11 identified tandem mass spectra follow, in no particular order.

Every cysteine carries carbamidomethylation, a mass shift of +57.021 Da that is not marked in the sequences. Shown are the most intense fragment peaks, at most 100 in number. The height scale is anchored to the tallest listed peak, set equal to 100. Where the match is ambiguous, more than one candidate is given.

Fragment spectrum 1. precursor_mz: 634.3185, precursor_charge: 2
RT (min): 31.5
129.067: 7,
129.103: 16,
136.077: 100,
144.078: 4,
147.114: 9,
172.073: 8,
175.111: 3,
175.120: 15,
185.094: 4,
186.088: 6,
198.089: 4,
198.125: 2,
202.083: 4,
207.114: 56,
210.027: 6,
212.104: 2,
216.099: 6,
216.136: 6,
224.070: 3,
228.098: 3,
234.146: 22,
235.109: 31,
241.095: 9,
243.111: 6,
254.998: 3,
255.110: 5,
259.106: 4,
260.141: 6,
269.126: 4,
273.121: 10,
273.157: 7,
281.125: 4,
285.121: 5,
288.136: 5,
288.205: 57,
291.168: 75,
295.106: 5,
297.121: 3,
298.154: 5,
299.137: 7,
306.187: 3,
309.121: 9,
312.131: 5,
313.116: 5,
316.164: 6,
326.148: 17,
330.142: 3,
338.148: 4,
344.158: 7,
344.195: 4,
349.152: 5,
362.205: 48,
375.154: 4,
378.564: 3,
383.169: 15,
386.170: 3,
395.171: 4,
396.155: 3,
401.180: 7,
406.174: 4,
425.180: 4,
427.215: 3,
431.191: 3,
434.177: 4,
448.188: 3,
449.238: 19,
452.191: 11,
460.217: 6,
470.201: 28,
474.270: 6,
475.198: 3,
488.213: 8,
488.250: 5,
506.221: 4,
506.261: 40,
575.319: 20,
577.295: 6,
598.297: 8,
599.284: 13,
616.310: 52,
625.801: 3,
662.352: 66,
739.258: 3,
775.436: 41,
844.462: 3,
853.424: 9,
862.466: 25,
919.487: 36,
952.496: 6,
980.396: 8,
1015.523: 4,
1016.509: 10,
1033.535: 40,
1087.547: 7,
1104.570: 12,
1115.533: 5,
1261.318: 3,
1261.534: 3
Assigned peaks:
175.120,y(1) +R
288.205,y(2) +L
474.270,y(4) +AD
575.319,y(5) +T
662.352,y(6) +S
775.436,y(7) +I
862.466,y(8) +S
919.487,y(9) +G
1033.535,y(10) +N
1104.570,y(11) +A
235.109,b(2) +YA
349.152,b(3) +N
406.174,b(4) +G
844.462,y(8)-H2O
1015.523,y(10)-H2O
1016.509,y(10)-NH3
1087.547,y(11)-NH3
475.198,b(5)-H2O
207.114,a(2)
144.078,internal NG-CO
172.073,internal NG
186.088,internal AN
241.095,internal NGS-H2O
243.111,internal ANG
259.106,internal NGS
330.142,internal ANGS
375.154,internal STAD
136.077,imm(Y)
Top hit: YANGSISTADLR - very strong
Calculated monoisotopic mass: 1266.6204 Da | Bond coverage: 10 of 11 | Species: Trichoplusia ni

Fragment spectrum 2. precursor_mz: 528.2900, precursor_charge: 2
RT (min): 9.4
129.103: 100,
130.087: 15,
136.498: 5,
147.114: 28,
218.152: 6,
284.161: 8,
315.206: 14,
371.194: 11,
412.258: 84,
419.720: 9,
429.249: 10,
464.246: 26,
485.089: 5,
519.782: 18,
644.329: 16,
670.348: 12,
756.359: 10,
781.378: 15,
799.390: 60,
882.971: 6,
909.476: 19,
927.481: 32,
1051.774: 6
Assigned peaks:
147.114,y(1) +K
218.152,y(2) +A
315.206,y(3) +P
412.258,y(4) +P
670.348,y(6) +EE
799.390,y(7) +E
927.481,y(8) +K
464.246,y(8)^2
644.329,b(5)
371.194,b(6)^2 +P
419.720,b(7)^2 +P
909.476,b(8) +A
129.103,y(1)-H2O
130.087,y(1)-NH3
781.378,y(7)-H2O
519.782,precursor-NH3^2
Top hit: KKEEEPPAK - very strong
Calculated monoisotopic mass: 1054.5659 Da | Bond coverage: 7 of 8 | Species: Trichoplusia ni

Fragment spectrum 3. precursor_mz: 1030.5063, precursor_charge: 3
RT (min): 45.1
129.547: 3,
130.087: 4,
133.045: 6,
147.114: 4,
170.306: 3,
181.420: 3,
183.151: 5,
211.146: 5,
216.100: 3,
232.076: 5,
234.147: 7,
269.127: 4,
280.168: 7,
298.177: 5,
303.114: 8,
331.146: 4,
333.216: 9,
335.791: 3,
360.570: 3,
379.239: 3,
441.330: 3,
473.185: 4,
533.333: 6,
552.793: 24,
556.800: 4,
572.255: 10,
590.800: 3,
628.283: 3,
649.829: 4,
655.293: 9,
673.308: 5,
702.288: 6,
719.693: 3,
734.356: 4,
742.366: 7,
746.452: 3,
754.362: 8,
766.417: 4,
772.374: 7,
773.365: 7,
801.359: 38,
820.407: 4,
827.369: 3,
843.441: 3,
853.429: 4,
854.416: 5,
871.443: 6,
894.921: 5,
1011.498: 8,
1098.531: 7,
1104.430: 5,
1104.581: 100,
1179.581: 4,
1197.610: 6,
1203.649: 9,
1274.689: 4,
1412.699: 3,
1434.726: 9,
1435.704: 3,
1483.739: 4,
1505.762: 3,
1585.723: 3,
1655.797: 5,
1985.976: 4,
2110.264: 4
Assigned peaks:
147.114,y(1) +K
234.147,y(2) +S
333.216,y(3) +V
533.333,y(5) +TV
746.452,y(7) +NV
1104.581,y(10) +PCT
552.793,y(10)^2
1203.649,y(11) +V
1274.689,y(12) +A
1434.726,y(13) +C
1505.762,y(14) +A
702.288,b(6)
801.359,b(7) +V
1011.498,b(9) +PI
1098.531,b(10) +S
1197.610,b(11) +V
649.829,b(12)^2 +T
1412.699,b(13) +N
1483.739,b(14) +A
742.366,b(14)^2
1655.797,b(16) +TA
1985.976,b(19) +CAV
130.087,y(1)-NH3
1179.581,b(11)-H2O
590.800,b(11)-NH3^2
773.365,a(7)
183.151,internal PI-CO
211.146,internal PI
216.100,internal TN
232.076,internal AC
280.168,internal PIS-H2O
298.177,internal PIS
303.114,internal ACA
331.146,internal CAV
473.185,internal PCTN
572.255,internal PCTNV
673.308,internal PCTNVT
133.045,imm(C(cam))
Top hit: GEYTHNVPISVTNATACAVPCTNVTVVSK - very strong
Calculated monoisotopic mass: 3088.4958 Da | Bond coverage: 18 of 28 | Species: Trichoplusia ni

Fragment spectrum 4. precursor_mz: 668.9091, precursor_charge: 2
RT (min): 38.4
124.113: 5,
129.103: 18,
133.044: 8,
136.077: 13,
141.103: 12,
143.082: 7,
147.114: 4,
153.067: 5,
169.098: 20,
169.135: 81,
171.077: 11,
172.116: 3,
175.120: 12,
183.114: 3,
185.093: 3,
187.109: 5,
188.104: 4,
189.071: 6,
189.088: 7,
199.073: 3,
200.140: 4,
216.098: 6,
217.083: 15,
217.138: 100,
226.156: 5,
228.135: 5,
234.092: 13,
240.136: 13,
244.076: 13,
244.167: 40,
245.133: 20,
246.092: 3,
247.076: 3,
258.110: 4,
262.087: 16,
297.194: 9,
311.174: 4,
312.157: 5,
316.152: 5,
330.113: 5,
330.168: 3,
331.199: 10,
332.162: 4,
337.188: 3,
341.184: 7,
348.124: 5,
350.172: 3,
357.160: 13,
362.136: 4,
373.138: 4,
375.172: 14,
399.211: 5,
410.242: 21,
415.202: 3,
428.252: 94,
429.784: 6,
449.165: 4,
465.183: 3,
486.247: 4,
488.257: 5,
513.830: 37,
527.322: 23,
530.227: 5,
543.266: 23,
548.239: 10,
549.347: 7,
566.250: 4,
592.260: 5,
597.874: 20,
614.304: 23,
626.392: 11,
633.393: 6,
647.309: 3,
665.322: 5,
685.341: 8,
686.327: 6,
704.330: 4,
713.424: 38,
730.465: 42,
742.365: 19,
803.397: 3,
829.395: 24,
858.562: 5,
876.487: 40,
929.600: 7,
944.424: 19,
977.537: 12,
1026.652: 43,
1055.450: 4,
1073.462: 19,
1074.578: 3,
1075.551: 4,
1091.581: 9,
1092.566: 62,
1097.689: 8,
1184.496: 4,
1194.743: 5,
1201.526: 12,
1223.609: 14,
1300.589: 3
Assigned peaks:
175.120,y(1) +R
730.465,y(6)
858.562,y(7) +K
429.784,y(7)^2
929.600,y(8) +A
1026.652,y(9) +P
513.830,y(9)^2
1097.689,y(10) +A
549.347,y(10)^2
1194.743,y(11) +P
597.874,y(11)^2
633.393,y(12)^2 +A
143.082,b(2) +AA
240.136,b(3) +P
311.174,b(4) +A
Top hit: AAPAPAKPVFLVR - very strong
Calculated monoisotopic mass: 1335.8027 Da | Bond coverage: 8 of 12 | Species: Trichoplusia ni

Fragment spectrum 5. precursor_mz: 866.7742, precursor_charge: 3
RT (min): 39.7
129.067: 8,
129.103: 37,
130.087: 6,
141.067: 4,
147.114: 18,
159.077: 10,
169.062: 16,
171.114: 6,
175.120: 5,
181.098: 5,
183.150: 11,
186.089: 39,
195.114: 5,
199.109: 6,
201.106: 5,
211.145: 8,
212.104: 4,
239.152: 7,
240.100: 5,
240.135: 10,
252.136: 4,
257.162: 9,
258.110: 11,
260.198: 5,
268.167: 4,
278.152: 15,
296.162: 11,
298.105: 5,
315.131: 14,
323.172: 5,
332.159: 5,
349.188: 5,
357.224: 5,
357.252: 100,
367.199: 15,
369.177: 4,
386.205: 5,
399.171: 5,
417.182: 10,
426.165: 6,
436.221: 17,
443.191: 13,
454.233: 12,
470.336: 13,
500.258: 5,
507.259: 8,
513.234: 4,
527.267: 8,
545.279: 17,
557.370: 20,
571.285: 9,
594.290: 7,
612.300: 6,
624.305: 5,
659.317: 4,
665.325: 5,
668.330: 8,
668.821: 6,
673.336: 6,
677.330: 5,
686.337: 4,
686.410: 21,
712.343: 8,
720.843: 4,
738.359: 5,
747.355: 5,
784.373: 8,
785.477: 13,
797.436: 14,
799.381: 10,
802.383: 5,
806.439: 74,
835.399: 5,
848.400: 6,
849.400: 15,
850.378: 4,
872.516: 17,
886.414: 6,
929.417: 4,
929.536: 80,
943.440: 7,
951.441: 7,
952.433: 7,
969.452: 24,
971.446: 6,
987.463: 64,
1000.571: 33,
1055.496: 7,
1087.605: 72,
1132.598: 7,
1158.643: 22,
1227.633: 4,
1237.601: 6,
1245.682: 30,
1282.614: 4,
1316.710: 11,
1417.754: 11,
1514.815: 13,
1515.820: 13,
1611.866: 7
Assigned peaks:
147.114,y(1) +K
260.198,y(2) +I
357.252,y(3) +P
470.336,y(4) +L
557.370,y(5) +S
686.410,y(6) +E
785.477,y(7) +V
872.516,y(8) +S
929.536,y(9) +G
1000.571,y(10) +A
1087.605,y(11) +S
1158.643,y(12) +A
1245.682,y(13) +S
1316.710,y(14) +A
1417.754,y(15) +T
1514.815,y(16) +P
1611.866,y(17) +P
806.439,y(17)^2
186.089,b(2) +GQ
315.131,b(3) +E
443.191,b(4) +Q
571.285,b(5) +K
799.381,b(7) +PM
886.414,b(8) +S
987.463,b(9) +T
1282.614,b(12) +PPT
677.330,b(13)^2 +A
720.843,b(14)^2 +S
835.399,b(17)^2 +ASA
129.103,y(1)-H2O
130.087,y(1)-NH3
797.436,y(17)-H2O^2
169.062,b(2)-NH3
298.105,b(3)-NH3
426.165,b(4)-NH3
969.452,b(9)-H2O
668.821,b(13)-NH3^2
747.355,b(15)-H2O^2
129.067,internal AG
141.067,internal AS-H2O
159.077,internal AS
171.114,internal TP-CO
181.098,internal TP-H2O
183.150,internal LP-CO
195.114,internal PP
199.109,internal TP
211.145,internal LP
240.100,internal QE-H2O
257.162,internal QK
258.110,internal QE
278.152,internal TPP-H2O
296.162,internal TPP
367.199,internal PPTA
386.205,internal EQK
417.182,internal PMST
454.233,internal PPTAS
1515.820,y(16) 13C
Top hit: GQEQKPMSTPPTASASAGSVESLPIK - very strong
Calculated monoisotopic mass: 2597.3007 Da | Bond coverage: 23 of 25 | Species: Trichoplusia ni

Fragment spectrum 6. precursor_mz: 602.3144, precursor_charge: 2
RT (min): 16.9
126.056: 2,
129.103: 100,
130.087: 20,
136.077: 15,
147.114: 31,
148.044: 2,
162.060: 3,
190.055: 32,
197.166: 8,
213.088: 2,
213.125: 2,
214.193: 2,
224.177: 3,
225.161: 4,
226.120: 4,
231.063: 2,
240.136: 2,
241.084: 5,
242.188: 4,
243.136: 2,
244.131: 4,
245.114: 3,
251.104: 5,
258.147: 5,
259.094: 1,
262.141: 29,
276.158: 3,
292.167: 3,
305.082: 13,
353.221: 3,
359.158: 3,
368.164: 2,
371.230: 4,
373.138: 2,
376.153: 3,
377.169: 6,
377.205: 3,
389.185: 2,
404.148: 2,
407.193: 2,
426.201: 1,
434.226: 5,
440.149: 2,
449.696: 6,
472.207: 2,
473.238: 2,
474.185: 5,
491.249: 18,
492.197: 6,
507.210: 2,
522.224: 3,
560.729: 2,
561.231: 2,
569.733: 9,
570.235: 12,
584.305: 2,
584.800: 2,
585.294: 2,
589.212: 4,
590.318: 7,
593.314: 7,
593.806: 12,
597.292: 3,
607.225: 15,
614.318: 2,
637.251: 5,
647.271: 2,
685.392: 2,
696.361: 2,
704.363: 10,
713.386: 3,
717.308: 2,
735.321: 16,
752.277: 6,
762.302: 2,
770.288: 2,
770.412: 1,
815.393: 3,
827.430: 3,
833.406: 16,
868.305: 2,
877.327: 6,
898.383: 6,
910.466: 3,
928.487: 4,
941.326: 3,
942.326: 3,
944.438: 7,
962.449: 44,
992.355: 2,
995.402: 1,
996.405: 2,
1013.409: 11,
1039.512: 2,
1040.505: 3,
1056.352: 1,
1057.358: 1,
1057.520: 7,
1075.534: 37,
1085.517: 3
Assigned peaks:
147.114,y(1) +K
276.158,y(2) +E
377.205,y(3) +T
434.226,y(4) +G
491.249,y(5) +G
590.318,y(6) +V
704.363,y(7) +N
833.406,y(8) +E
962.449,y(9) +E
1075.534,y(10) +L
242.188,b(2) +KL
371.230,b(3) +E
614.318,b(5) +EN
713.386,b(6) +V
770.412,b(7) +G
827.430,b(8) +G
928.487,b(9) +T
1057.520,b(10) +E
129.103,y(1)-H2O
130.087,y(1)-NH3
258.147,y(2)-H2O
473.238,y(5)-H2O
815.393,y(8)-H2O
944.438,y(9)-H2O
224.177,b(2)-H2O
225.161,b(2)-NH3
353.221,b(3)-H2O
597.292,b(5)-NH3
696.361,b(6)-NH3
910.466,b(9)-H2O
1039.512,b(10)-H2O
1040.505,b(10)-NH3
214.193,a(2)
685.392,a(6)
593.314,precursor-H2O^2
593.806,precursor-NH3^2
241.084,internal EE-H2O
243.136,internal LE
259.094,internal EE
373.138,internal EEN
472.207,internal EENV
Top hit: KLEENVGGTEK - very strong
Calculated monoisotopic mass: 1202.6143 Da | Bond coverage: 10 of 10 | Species: Trichoplusia ni

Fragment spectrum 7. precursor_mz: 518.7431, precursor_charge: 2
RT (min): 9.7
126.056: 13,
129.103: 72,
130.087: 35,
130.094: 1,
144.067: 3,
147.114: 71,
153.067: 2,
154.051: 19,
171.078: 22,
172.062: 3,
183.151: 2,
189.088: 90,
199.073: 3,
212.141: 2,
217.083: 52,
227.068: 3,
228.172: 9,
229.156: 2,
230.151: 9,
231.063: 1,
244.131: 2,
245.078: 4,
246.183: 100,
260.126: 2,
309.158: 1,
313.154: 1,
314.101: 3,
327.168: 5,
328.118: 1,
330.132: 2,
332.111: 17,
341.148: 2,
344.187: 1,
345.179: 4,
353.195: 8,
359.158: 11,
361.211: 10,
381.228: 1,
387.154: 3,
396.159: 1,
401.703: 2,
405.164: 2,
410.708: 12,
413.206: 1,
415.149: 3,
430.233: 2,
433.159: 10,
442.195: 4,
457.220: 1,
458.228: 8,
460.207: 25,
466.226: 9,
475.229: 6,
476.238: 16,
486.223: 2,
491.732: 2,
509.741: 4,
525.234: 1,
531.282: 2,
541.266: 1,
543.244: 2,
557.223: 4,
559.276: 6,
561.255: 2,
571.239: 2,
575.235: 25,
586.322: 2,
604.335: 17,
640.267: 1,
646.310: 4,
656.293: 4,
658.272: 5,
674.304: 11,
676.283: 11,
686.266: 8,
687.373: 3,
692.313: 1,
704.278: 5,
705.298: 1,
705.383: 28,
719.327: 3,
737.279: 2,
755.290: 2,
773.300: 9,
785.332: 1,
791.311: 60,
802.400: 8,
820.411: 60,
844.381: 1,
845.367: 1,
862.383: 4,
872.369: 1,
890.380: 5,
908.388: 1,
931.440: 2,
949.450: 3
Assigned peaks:
147.114,y(1) +K
246.183,y(2) +V
361.211,y(3) +D
476.238,y(4) +D
604.335,y(5) +K
705.383,y(6) +T
353.195,y(6)^2
820.411,y(7) +D
410.708,y(7)^2
949.450,y(8) +E
475.229,y(8)^2
217.083,b(2) +SE
332.111,b(3) +D
433.159,b(4) +T
561.255,b(5) +K
676.283,b(6) +D
791.311,b(7) +D
396.159,b(7)^2
890.380,b(8) +V
129.103,y(1)-H2O
130.087,y(1)-NH3
228.172,y(2)-H2O
229.156,y(2)-NH3
344.187,y(3)-NH3
458.228,y(4)-H2O
586.322,y(5)-H2O
687.373,y(6)-H2O
802.400,y(7)-H2O
401.703,y(7)-H2O^2
931.440,y(8)-H2O
466.226,y(8)-H2O^2
199.073,b(2)-H2O
314.101,b(3)-H2O
415.149,b(4)-H2O
543.244,b(5)-H2O
658.272,b(6)-H2O
330.132,b(6)-NH3^2
773.300,b(7)-H2O
387.154,b(7)-H2O^2
872.369,b(8)-H2O
189.088,a(2)
405.164,a(4)
862.383,a(8)
509.741,precursor-H2O^2
212.141,internal TK-H2O
227.068,internal ED-H2O
230.151,internal TK
231.063,internal DD
244.131,internal KD
245.078,internal ED
327.168,internal DTK-H2O
345.179,internal DTK
359.158,internal KDD
460.207,internal DTKD
Top hit: SEDTKDDVK - very strong
Calculated monoisotopic mass: 1035.4720 Da | Bond coverage: 8 of 8

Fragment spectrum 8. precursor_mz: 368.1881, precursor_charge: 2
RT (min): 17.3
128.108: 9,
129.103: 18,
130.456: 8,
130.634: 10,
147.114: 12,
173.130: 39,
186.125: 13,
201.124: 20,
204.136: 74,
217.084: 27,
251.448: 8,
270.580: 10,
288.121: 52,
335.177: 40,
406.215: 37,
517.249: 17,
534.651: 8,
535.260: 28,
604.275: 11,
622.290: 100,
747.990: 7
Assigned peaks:
147.114,y(1) +K
204.136,y(2) +G
335.177,y(3) +M
406.215,y(4) +A
535.260,y(5) +E
622.290,y(6) +S
201.124,b(2) +LS
129.103,y(1)-H2O
186.125,y(2)-H2O
517.249,y(5)-H2O
604.275,y(6)-H2O
173.130,a(2)
217.084,internal SE
288.121,internal SEA
Top hit: LSEAMGK - very strong
Calculated monoisotopic mass: 734.3633 Da | Bond coverage: 6 of 6 | Species: Trichoplusia ni

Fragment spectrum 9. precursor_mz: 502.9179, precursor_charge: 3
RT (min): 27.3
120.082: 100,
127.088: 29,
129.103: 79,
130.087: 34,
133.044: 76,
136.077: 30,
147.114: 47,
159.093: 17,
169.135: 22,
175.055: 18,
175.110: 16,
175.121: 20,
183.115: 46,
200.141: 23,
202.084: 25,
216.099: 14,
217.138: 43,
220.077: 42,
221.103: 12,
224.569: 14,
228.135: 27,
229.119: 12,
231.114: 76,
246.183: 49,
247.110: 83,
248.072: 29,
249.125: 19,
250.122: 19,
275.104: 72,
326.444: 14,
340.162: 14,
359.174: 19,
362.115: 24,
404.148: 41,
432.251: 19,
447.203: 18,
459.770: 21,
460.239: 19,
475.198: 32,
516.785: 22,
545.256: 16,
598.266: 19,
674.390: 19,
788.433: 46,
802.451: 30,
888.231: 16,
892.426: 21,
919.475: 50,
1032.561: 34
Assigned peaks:
147.114,y(1) +K
246.183,y(2) +V
432.251,y(4) +GE
674.390,y(6) +NK
788.433,y(7) +N
919.475,y(8) +M
460.239,y(8)^2
1032.561,y(9) +L
516.785,y(9)^2
248.072,b(2) +CS
362.115,b(3) +N
475.198,b(4) +I
129.103,y(1)-H2O
130.087,y(1)-NH3
133.044,a(1)
220.077,a(2)
447.203,a(4)
Top hit: CSNILMNNKGEVK - very strong
Calculated monoisotopic mass: 1505.7330 Da | Bond coverage: 9 of 12 | Species: Trichoplusia ni

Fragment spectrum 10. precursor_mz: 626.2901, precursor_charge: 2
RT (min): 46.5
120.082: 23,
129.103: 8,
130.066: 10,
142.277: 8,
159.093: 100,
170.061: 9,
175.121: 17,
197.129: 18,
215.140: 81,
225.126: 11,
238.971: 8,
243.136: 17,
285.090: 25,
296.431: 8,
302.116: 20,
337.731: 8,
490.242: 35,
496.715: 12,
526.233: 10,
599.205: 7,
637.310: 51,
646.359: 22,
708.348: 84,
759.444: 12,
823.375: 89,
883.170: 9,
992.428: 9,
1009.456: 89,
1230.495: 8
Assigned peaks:
175.121,y(1) +R
490.242,y(4) +SNN
637.310,y(5) +F
708.348,y(6) +A
823.375,y(7) +D
1009.456,y(8) +W
243.136,b(2) +EI
992.428,y(8)-NH3
496.715,y(8)-NH3^2
225.126,b(2)-H2O
526.233,b(4)-H2O
215.140,a(2)
302.116,internal WD
120.082,imm(F)
159.093,imm(W)
Top hit: EIWDAFSNNR - very strong
Calculated monoisotopic mass: 1250.5680 Da | Bond coverage: 6 of 9 | Species: Trichoplusia ni

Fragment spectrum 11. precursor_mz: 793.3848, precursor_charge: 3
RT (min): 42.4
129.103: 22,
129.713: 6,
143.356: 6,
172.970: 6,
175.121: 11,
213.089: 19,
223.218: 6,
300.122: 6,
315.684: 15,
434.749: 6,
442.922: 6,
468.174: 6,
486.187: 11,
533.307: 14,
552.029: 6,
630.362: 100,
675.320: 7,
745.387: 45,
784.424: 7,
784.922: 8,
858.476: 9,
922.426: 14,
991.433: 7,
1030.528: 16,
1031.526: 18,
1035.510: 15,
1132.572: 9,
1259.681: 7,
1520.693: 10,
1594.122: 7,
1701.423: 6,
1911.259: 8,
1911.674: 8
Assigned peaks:
175.121,y(1) +R
533.307,y(5)
630.362,y(6) +P
315.684,y(6)^2
745.387,y(7) +D
858.476,y(8) +I
1030.528,y(10) +GD
1035.510,b(9)
1132.572,b(10) +P
1520.693,b(14)
213.089,internal DP
300.122,internal DPS
486.187,internal PDTGD
1031.526,y(10) 13C
Top hit: IKTEYGDIDPDTGDIDPSTAVR - strong
Calculated monoisotopic mass: 2377.1285 Da | Bond coverage: 8 of 21 | Species: Trichoplusia ni

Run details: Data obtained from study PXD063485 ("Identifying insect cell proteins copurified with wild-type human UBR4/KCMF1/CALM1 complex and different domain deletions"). The sample was taken from Trichoplusia ni. Recorded for this sample: strain: High Five cells; material: purified recombinant human UBR4/KCMF1/CALM1 complex with copurified insect proteins; extract: HisTrap affinity and size-exclusion purification. The proteins had been digested by trypsin. The peptide ions were fragmented by HCD; the mass spectrometer was Orbitrap Exploris 480.